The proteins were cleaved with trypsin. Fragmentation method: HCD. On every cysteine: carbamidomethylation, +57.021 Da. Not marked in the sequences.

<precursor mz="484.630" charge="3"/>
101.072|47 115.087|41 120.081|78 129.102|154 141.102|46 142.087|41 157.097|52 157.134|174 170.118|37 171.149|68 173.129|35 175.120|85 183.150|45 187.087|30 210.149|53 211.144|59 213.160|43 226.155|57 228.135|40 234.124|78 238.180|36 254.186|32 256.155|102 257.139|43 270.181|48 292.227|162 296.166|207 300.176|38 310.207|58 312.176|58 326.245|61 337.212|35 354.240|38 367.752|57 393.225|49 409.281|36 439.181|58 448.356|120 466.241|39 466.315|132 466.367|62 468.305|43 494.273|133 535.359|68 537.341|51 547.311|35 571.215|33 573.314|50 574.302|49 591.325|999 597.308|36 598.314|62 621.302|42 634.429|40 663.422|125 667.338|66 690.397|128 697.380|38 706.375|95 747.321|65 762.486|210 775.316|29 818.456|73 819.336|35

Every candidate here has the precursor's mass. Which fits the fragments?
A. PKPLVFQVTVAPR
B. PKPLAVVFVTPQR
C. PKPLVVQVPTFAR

Choice C, PKPLVVQVPTFAR. The b and y ion matches total 3 for A, 2 for B and 11 for C.

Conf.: 99%
Labelled peaks: 175.12 [y1], 393.23 [y3], 494.27 [y4], 591.33 [y5], 296.17 [y5^2+], 690.40 [y6], 818.46 [y7], 226.16 [b2], 535.36 [b5], 634.43 [b6], 762.49 [b7], 573.31 [y5-H2O], 574.30 [y5-NH3], 183.15 [internal PL-CO], 211.14 [internal PL], 213.16 [internal LV], 228.14 [internal VQ], 409.28 [internal PLVV], 537.34 [internal PLVVQ], 101.07 [imm(Q)], 120.08 [imm(F)]